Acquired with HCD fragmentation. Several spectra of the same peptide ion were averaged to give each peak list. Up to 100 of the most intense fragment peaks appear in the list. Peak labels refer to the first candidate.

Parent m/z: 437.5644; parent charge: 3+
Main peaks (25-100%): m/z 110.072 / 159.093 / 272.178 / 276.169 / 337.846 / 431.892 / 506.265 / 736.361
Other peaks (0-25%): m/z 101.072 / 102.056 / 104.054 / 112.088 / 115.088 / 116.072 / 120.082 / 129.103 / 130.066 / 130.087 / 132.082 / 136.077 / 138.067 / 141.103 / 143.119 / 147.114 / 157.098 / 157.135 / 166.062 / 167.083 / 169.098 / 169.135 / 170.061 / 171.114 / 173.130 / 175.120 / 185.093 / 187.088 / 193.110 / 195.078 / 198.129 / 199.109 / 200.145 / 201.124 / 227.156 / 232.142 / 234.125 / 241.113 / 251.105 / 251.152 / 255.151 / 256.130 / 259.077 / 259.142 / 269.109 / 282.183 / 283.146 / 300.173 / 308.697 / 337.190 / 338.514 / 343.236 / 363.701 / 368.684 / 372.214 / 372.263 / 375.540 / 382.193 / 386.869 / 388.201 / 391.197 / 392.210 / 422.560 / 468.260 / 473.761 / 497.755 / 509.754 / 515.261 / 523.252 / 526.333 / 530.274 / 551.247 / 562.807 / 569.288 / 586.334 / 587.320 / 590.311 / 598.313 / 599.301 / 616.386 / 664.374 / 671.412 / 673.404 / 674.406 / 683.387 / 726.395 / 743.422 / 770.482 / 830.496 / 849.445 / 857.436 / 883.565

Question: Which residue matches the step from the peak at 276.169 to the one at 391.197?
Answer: Between the peaks lies a gap of 115.028, matching aspartate (D), for which the residue mass is 115.027.

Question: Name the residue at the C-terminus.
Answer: Arginine, R.

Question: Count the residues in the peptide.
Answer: The peptide is 10 residues long.

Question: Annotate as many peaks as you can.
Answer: 104.054 (immonium M), 110.072 (immonium H), 112.088 (immonium R-NH3), 159.093 (immonium W), 175.120 (y1), 241.113 (internal-HM-CO), 251.152 (internal-LH), 259.142 (y2-NH3), 269.109 (internal-HM), 272.178 (a2), 276.169 (y2), 300.173 (b2), 337.846 (y8+++), 363.701 (y6-NH3++), 372.214 (y6++), 375.540 (y9+++), 382.193 (internal-LHM), 391.197 (y3), 431.892 (precursor-NH3+++), 468.260 (internal-PVRD), 497.755 (y8-NH3++), 506.265 (y8++), 509.754 (b8-NH3++), 530.274 (y4-NH3), 562.807 (y9++), 726.395 (y6-NH3), 743.422 (y6), 857.436 (y7-NH3)

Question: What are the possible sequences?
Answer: WLHMPVRDTR
How sure: near certain, 99%